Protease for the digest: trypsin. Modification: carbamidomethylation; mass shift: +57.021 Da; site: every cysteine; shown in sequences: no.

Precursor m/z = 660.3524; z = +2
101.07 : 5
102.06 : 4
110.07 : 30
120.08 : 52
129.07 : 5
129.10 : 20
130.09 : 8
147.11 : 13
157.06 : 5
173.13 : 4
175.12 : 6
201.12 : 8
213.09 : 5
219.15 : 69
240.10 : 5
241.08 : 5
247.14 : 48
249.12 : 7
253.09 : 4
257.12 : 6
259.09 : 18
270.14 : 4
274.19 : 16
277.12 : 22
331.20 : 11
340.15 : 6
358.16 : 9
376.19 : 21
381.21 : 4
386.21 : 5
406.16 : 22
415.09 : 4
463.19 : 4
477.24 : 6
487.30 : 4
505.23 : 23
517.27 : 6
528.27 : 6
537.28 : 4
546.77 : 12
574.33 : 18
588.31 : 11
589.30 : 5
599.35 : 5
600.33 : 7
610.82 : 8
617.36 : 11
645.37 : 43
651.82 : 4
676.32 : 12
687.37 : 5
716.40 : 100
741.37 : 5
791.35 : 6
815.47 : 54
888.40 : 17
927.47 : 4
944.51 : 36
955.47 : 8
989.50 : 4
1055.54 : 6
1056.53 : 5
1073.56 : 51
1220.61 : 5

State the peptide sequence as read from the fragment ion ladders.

The 2+ precursor at m/z 660.3524 corresponds to a neutral mass of 1318.690 Da.

The y series is read from the C-terminus and starts from water plus a proton (19.018):
y1 147.11: +128.09 = K
y3 331.20: +184.09 = maybe P + S; order not shown
y4 487.30: +156.10 = R
y5 574.33: +87.03 = S
y6 645.37: +71.04 = A
y7 716.40: +71.03 = A
y8 815.47: +99.07 = V
y9 944.51: +129.04 = E
y10 1073.56: +129.05 = E
Last y -> MH+ (whole peptide): 246.14 = maybe F + V; order not shown

b ions read from the N-terminal end; the starting point is a proton (1.007):
b2 247.14: +246.13 = maybe F + V; order not shown
b3 376.19: +129.05 = E
b4 505.23: +129.04 = E
b ion 989.50: +484.27 = an unread stretch
Step from the final b ion to the whole peptide (MH+ - H2O): 312.19 = tentatively R + R

The steps fix <gap 246.13>EEVAASR<gap 184.09>K, where a mass stands for residues that they leave open.

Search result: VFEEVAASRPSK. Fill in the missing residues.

246.13: VF, 246.137 by calculation
184.09: PS, 184.085 by calculation
The peptide's calculated mass is 1318.688 Da.

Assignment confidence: 0.99
Identified fragments: 102.06 = imm E, 120.08 = imm F, 129.10 = y(1)-H2O, 130.09 = y(1)-NH3, 147.11 = y(1), 219.15 = a(2), 241.08 = int(EE-H2O), 247.14 = b(2), 249.12 = int(FE-CO), 259.09 = int(EE), 277.12 = int(FE), 331.20 = y(3), 340.15 = int(EEV-H2O), 358.16 = int(EEV), 376.19 = b(3), 386.21 = int(AASR), 406.16 = int(FEE), 487.30 = y(4), 505.23 = b(4), 528.27 = y(10)-H2O^2+, 537.28 = y(10)^2+, 574.33 = y(5), 610.82 = y(11)^2+, 645.37 = y(6), 716.40 = y(7), 815.47 = y(8), 944.51 = y(9), 989.50 = b(9), 1055.54 = y(10)-H2O, 1056.53 = y(10)-NH3, 1073.56 = y(10)